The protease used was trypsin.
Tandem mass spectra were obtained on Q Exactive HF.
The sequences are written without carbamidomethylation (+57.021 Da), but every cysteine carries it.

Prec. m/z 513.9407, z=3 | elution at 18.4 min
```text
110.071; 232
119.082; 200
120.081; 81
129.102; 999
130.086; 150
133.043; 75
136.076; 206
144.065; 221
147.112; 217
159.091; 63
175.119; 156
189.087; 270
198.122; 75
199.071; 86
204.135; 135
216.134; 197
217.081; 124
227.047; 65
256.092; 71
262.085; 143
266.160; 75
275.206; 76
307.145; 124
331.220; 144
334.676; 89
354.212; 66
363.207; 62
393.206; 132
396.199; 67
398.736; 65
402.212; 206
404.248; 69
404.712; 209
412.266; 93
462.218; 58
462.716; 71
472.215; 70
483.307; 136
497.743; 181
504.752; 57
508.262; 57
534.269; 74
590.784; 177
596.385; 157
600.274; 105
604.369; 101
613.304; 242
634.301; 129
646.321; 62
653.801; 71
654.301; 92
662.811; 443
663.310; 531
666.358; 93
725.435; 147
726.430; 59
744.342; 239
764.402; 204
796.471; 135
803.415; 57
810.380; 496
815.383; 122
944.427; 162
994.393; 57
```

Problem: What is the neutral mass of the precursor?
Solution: It is 1538.800 Da, since (m/z − 1.00728) × 3 gives that value.

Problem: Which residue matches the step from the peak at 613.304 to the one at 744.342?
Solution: Observed 131.038, residue mass 131.040, matched to methionine (M).

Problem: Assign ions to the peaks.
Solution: y1 at 147.11, y2 at 275.21, y3 at 412.27, y4 at 483.31, y5 at 596.39, y6 at 725.44, y7 at 796.47, y7^2+ at 398.74, b6 at 613.30, b7 at 744.34, b8 at 815.38, b9 at 944.43, y1-H2O at 129.10, y1-NH3 at 130.09, y3-NH3^2+ at 198.12, y6-H2O^2+ at 354.21, p-NH3^3+ at 508.26, H immonium at 110.07

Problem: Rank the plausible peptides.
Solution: NGRVEGMAELAHKK
Probability correct: 99%
Competing matches: none